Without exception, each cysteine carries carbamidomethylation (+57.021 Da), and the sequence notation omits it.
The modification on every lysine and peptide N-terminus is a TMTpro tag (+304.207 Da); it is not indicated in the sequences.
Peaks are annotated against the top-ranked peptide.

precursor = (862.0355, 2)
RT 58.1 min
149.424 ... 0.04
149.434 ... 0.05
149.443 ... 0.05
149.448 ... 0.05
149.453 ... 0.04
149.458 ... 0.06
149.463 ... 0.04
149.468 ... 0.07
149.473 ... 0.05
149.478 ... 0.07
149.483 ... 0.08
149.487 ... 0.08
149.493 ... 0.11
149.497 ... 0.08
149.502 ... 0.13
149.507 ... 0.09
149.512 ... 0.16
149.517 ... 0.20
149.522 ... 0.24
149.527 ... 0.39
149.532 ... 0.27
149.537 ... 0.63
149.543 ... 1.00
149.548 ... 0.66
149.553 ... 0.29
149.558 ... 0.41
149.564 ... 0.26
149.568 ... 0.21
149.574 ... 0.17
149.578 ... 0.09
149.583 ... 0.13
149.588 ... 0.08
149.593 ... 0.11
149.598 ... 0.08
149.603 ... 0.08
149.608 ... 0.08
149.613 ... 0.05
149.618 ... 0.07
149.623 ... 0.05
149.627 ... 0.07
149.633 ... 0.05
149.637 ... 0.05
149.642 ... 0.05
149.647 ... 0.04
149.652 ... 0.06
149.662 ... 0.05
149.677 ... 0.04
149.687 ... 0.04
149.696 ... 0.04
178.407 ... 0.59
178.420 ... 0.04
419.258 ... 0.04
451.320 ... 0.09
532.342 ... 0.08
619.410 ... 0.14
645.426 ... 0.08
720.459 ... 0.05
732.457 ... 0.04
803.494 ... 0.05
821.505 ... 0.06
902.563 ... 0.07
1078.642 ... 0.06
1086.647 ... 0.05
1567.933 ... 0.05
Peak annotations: 451.32 y1; 619.41 y3; 720.46 y4; 821.51 y5; 1078.64 y8; 419.26 b1; 532.34 b2; 645.43 b3; 732.46 b4; 803.49 b5; 902.56 b6; 1086.65 b8-18
Sequences that fit: {"NLISAVTTPAK": "high"}
Formula: C65[13C]14H137N15[15N]4O22
Explained intensity: 9%
Bond coverage: 9 of 10
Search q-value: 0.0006
From protein: Dystonin (DST, Q03001)
Species: Homo sapiens
Measured neutral mass: 1722.056 Da
Cleavage: one end was not made by the enzyme

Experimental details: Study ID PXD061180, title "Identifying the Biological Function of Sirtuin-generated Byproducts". Taxonomy: Homo sapiens. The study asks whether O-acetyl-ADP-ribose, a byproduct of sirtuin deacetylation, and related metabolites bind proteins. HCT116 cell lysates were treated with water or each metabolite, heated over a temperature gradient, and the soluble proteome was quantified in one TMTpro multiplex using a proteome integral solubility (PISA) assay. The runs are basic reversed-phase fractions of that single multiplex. Conditions of this sample: strain: HCT116; material: cell lysate; extract: soluble fraction after 48-58 °C heat gradient; multiplexed treatments: water control, O-acetyl-ADP-ribose, ADP-ribose, nicotinamide, NAD, AMP (1 mM each). Cleaved with trypsin. Instrument: Orbitrap Fusion Lumos, HCD.